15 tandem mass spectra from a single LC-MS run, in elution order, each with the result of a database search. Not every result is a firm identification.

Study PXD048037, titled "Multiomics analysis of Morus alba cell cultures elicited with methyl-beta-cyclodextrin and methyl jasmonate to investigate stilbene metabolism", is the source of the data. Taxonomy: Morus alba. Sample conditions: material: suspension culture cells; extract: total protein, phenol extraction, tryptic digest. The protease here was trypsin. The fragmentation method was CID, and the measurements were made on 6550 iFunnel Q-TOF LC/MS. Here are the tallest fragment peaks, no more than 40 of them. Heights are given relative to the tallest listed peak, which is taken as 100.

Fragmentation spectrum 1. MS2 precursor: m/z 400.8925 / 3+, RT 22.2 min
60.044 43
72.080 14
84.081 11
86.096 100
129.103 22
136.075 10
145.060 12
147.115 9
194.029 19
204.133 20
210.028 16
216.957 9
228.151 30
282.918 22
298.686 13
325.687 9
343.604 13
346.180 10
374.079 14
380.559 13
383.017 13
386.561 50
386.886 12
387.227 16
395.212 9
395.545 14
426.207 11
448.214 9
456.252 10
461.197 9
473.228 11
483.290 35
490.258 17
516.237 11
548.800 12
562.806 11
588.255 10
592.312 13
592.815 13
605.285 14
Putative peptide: SGKPLLDK[Carbamyl]DGK
Confidence: very likely
Molecular formula: C51H89N15O18; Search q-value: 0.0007; Residues whose order the peaks leave open: S1-G2, K3-L5, K8-D9
Matched peaks: 147.115 -> y1 | 204.133 -> y2 | 490.258 -> y4 | 605.285 -> y5 | 145.060 -> b2 | 483.290 -> b5 | 298.686 -> b6^2 | 129.103 -> y1-H2O | 473.228 -> y4-NH3 | 588.255 -> y5-NH3 | 548.800 -> y10-NH3^2 | 60.044 -> a1 | 395.212 -> parent-NH3^3 | 84.081 -> imm. K-NH3 | 86.096 -> imm. L/I | 395.545 -> parent-NH3^3 isotope

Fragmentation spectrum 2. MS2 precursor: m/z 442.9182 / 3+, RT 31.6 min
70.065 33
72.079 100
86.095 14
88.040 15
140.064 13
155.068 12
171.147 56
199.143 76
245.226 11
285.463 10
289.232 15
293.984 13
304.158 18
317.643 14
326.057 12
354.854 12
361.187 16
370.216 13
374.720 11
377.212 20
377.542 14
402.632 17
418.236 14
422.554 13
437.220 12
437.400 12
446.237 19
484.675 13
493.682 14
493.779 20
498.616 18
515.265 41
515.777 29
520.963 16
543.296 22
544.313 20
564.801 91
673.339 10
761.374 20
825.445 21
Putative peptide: VVVPK[Carbamyl]VKDDER
Confidence: long shot
Matched peaks: 304.158 -> y2 | 761.374 -> y6 | 515.265 -> y8^2 | 564.801 -> y9^2 | 199.143 -> b2 | 171.147 -> a2 | 70.065 -> imm. P | 72.079 -> imm. V | 88.040 -> imm. D

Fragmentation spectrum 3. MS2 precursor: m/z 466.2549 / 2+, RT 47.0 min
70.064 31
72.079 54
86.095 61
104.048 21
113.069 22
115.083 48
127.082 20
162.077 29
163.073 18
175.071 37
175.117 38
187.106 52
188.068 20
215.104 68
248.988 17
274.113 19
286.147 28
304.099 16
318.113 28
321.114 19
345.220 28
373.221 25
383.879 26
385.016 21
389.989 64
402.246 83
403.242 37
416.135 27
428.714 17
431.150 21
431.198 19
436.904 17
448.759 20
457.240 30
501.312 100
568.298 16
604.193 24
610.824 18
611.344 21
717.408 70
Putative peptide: DVCIVGVAR
Confidence: near certain
Molecular formula: C39H70N12O12S; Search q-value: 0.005; Residues whose order the peaks leave open: D1-V2, V7-A8
Matched peaks: 175.117 -> y1 | 345.220 -> y3 | 402.246 -> y4 | 501.312 -> y5 | 717.408 -> y7 | 215.104 -> b2 | 318.113 -> b3 | 431.198 -> b4 | 187.106 -> a2 | 72.079 -> imm. V | 86.095 -> imm. L/I

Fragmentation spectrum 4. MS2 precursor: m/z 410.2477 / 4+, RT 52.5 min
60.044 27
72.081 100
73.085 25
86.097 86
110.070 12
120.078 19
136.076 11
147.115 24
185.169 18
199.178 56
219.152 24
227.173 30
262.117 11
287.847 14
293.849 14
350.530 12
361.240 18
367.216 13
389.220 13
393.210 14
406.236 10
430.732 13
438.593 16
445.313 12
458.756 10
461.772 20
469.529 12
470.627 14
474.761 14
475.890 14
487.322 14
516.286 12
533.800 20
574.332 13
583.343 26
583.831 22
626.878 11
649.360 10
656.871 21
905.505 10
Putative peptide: IIVFVGSPIKHEKK[Carbamyl]
Confidence: long shot
Competing matches: IIVFVGSPIKHEK[Carbamyl]K [long shot]
Matched peaks (best match): 461.772 -> y7^2 | 533.800 -> y9^2 | 583.343 -> y10^2 | 389.220 -> y10^3 | 656.871 -> y11^2 | 227.173 -> b2 | 905.505 -> y7-NH3 | 574.332 -> y10-H2O^2 | 199.178 -> a2 | 60.044 -> imm. S | 72.081 -> imm. V | 86.097 -> imm. L/I | 110.070 -> imm. H | 120.078 -> imm. F

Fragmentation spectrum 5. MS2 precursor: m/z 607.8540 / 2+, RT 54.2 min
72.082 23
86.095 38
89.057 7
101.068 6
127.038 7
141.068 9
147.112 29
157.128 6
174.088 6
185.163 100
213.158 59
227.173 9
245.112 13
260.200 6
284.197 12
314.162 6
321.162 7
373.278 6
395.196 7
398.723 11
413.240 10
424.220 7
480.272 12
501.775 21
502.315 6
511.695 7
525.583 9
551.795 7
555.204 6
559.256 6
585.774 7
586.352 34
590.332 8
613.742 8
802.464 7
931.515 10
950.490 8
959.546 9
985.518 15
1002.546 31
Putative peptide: LVAEK[Carbamyl]EELLK
Confidence: very likely
Molecular formula: C54H95N13O18; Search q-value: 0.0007; Residues whose order the peaks leave open: L1-V2, K5-E6
Matched peaks: 147.112 -> y1 | 260.200 -> y2 | 373.278 -> y3 | 502.315 -> y4 | 802.464 -> y6 | 931.515 -> y7 | 1002.546 -> y8 | 501.775 -> y8^2 | 213.158 -> b2 | 284.197 -> b3 | 413.240 -> b4 | 985.518 -> y8-NH3 | 185.163 -> a2 | 227.173 -> internal-LL | 72.082 -> imm. V | 86.095 -> imm. L/I

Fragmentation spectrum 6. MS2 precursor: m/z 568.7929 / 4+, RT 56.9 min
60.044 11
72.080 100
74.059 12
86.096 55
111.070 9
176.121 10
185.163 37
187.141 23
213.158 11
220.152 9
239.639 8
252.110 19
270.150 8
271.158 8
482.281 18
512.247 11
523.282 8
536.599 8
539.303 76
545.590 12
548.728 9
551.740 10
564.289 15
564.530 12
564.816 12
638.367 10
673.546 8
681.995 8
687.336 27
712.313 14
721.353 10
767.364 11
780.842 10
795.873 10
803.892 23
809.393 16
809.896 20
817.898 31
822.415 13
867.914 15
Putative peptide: LVSNSQVILPNSENTVGGHLR with a potassium ion in place of a proton (+37.956 Da); the site is not settled
Confidence: toss-up
Matched peaks: 482.281 -> y4 | 539.303 -> y5 | 638.367 -> y6 | 822.415 -> y15^2 | 687.336 -> y19^3 | 213.158 -> b2 | 185.163 -> a2 | 564.289 -> parent-H2O^4 | 564.530 -> parent-NH3^4 | 252.110 -> internal-GGH | 60.044 -> imm. S | 72.080 -> imm. V | 74.059 -> imm. T | 86.096 -> imm. L/I

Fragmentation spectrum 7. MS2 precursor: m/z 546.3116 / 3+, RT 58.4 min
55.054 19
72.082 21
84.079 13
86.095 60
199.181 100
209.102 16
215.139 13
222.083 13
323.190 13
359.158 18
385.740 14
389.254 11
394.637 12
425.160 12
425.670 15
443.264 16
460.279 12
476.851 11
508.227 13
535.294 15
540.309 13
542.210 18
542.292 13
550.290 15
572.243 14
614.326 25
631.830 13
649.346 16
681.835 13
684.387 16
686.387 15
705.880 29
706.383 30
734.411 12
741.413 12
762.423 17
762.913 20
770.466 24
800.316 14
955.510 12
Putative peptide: no peptide assigned

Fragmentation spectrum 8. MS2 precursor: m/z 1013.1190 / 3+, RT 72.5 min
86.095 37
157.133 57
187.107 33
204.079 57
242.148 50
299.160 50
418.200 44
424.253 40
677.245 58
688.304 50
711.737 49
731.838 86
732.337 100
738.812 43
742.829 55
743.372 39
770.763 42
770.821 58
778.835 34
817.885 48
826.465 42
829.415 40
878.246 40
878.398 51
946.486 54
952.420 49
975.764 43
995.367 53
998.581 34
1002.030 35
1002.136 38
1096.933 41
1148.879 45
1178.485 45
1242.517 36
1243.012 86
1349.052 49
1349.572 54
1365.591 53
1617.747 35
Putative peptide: LAGVNVQYYEDETAPTGTC[Carbamidomethyl]AVC[Carbamidomethyl]VVGGER plus a sodium ion in place of a proton (+21.982 Da), site not determined
Confidence: toss-up
Matched peaks: 418.200 -> y4 | 731.838 -> y14^2 | 817.885 -> y16^2 | 1178.485 -> y21^2 | 1242.517 -> y22^2 | 1349.052 -> y24^2 | 242.148 -> b3 | 1617.747 -> y16-NH3 | 157.133 -> a2 | 86.095 -> imm. L/I | 732.337 -> y14^2 isotope | 1243.012 -> y22^2 isotope

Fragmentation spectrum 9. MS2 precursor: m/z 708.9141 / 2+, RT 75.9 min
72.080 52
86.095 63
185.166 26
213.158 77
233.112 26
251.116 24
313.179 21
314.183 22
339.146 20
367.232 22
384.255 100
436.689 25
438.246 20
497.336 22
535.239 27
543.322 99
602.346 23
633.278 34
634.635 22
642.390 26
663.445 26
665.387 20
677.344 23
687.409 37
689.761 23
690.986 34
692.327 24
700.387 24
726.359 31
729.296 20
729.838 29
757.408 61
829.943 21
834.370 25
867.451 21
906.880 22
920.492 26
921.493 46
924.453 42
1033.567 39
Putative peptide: VLK[Carbamyl]LYDVPLSAR
Confidence: very likely
Molecular formula: C65H109N17O18; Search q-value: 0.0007; Residues whose order the peaks leave open: V1-L2, P8-R12
Matched peaks: 543.322 -> y5 | 642.390 -> y6 | 757.408 -> y7 | 920.492 -> y8 | 1033.567 -> y9 | 213.158 -> b2 | 384.255 -> b3 | 497.336 -> b4 | 313.179 -> y6-NH3^2 | 367.232 -> b3-NH3 | 185.166 -> a2 | 700.387 -> parent-NH3^2 | 72.080 -> imm. V | 86.095 -> imm. L/I

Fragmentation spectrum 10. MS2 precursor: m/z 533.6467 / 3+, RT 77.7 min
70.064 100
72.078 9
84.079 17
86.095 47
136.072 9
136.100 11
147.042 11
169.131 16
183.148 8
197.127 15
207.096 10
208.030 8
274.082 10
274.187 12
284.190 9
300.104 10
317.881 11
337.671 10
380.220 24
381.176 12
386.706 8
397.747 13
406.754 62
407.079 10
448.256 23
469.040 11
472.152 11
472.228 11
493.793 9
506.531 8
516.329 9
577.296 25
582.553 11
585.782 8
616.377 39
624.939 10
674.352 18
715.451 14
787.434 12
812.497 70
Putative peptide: LYK[Carbamyl]EPIPVTQLVR
Confidence: toss-up
Competing matches: [Carbamyl]-LYKEPIPVTQLVR [long shot]
Matched peaks (best match): 274.187 -> y2 | 616.377 -> y5 | 715.451 -> y6 | 812.497 -> y7 | 406.754 -> y7^2 | 448.256 -> b3 | 577.296 -> b4 | 674.352 -> b5 | 787.434 -> b6 | 397.747 -> y7-H2O^2 | 197.127 -> internal-PV | 70.064 -> imm. P | 86.095 -> imm. L/I

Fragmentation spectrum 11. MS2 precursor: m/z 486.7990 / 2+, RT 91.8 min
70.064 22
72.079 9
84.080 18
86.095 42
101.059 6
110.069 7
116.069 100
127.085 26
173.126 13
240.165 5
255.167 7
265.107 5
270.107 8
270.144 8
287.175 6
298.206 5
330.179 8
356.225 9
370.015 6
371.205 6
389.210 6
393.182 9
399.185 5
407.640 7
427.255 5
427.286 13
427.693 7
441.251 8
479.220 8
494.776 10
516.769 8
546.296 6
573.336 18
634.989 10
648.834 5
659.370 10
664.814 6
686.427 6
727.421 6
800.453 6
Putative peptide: FGLAIALK[Carbamyl]P
Confidence: toss-up
Matched peaks: 116.069 -> y1 | 287.175 -> y2 | 573.336 -> b6 | 686.427 -> b7 | 270.144 -> y2-NH3 | 371.205 -> b4-H2O | 70.064 -> imm. P | 86.095 -> imm. L/I

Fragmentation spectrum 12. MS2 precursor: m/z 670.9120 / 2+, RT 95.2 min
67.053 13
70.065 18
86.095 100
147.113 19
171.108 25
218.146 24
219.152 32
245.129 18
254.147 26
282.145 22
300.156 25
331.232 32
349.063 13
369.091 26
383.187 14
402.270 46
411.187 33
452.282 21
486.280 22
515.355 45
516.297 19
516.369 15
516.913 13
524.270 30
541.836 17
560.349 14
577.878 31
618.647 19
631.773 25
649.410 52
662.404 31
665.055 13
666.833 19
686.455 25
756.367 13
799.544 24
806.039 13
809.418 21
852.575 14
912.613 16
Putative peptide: EGLELLK[Carbamyl]IAIAK
Confidence: very likely
Molecular formula: C61H109N15O18; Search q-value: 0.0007; Residues whose order the peaks leave open: E1-G2
Matched peaks: 147.113 -> y1 | 218.146 -> y2 | 331.232 -> y3 | 402.270 -> y4 | 515.355 -> y5 | 686.455 -> y6 | 799.544 -> y7 | 912.613 -> y8 | 577.878 -> y10^2 | 300.156 -> b3 | 282.145 -> b3-H2O | 411.187 -> b4-H2O | 524.270 -> b5-H2O | 662.404 -> parent-NH3^2 | 86.095 -> imm. L/I

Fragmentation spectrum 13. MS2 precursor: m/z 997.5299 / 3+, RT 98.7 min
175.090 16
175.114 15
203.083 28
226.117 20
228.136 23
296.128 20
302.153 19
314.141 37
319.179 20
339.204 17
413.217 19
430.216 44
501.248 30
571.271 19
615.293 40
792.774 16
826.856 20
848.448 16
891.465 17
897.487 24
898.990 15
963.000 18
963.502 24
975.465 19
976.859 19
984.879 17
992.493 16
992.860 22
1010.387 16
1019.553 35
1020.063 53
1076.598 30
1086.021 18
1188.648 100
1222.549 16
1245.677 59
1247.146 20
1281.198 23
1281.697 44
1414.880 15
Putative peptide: AMVQANPQILQPMLQE[Methyl]LGKQNPQLMR
Confidence: long shot
Competing matches: AMVQANPQILQPMLQELGK[Methyl]QNPQLMR [long shot]
Matched peaks (best match): 898.990 -> y15^2 | 963.000 -> y16^2 | 1019.553 -> y17^2 | 1188.648 -> y20^2 | 1245.677 -> y21^2 | 1281.198 -> y22^2 | 203.083 -> b2 | 302.153 -> b3 | 430.216 -> b4 | 501.248 -> b5 | 615.293 -> b6 | 175.090 -> a2 | 226.117 -> internal-PQ | 228.136 -> internal-VQ | 339.204 -> internal-PQI | 413.217 -> internal-VQAN | 963.502 -> y16^2 isotope | 1020.063 -> y17^2 isotope | 1281.697 -> y22^2 isotope

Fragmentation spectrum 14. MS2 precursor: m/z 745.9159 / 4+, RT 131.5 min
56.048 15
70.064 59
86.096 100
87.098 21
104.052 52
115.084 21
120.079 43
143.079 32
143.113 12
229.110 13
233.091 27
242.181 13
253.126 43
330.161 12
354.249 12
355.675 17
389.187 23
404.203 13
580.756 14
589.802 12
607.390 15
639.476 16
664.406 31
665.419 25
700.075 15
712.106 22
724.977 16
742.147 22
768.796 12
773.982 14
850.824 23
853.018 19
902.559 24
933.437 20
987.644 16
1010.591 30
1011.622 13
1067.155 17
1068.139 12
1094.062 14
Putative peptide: AAMGTMDGIIDTVSAVHPLLPLIGLLKPH
Confidence: very likely
Molecular formula: C135H226N34O37S2; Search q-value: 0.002; Specificity: one end was not made by the enzyme; Residues whose order the peaks leave open: M3-I9, D11-T12, S14-A15, V16-L20, P21-I23, L25-K27, P28-H29
Matched peaks: 253.126 -> y2 | 607.390 -> y5 | 664.406 -> y6 | 987.644 -> y9 | 773.982 -> y14^2 | 853.018 -> y16^2 | 902.559 -> y17^2 | 1010.591 -> y19^2 | 1067.155 -> y20^2 | 143.079 -> b2 | 115.084 -> a2 | 233.091 -> internal-TM | 242.181 -> internal-LK | 330.161 -> internal-IDT | 70.064 -> imm. P | 86.096 -> imm. L/I | 104.052 -> imm. M | 87.098 -> imm. L/I isotope

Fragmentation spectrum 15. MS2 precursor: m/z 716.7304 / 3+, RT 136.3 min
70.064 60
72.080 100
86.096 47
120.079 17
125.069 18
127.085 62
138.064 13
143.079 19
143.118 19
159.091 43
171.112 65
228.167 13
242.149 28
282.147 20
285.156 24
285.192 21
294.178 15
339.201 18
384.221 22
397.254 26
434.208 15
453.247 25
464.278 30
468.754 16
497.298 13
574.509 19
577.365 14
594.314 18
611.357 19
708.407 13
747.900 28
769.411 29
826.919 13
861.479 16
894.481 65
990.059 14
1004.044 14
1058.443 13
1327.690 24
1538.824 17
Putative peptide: VAAAALNPIDFK[Carbamyl]WMLGLFK
Confidence: very likely
Molecular formula: C103H158N24O24S; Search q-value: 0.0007; Residues whose order the peaks leave open: V1-A2, D10-K12, W13-M14, G16-L17, F18-K19
Matched peaks: 294.178 -> y2 | 464.278 -> y4 | 577.365 -> y5 | 894.481 -> y7 | 1327.690 -> y10 | 769.411 -> y12^2 | 171.112 -> b2 | 242.149 -> b3 | 384.221 -> b5 | 497.298 -> b6 | 611.357 -> b7 | 708.407 -> b8 | 594.314 -> b7-NH3 | 143.118 -> a2 | 143.079 -> internal-AA | 285.156 -> internal-AAAA | 70.064 -> imm. P | 72.080 -> imm. V | 86.096 -> imm. L/I | 120.079 -> imm. F | 159.091 -> imm. W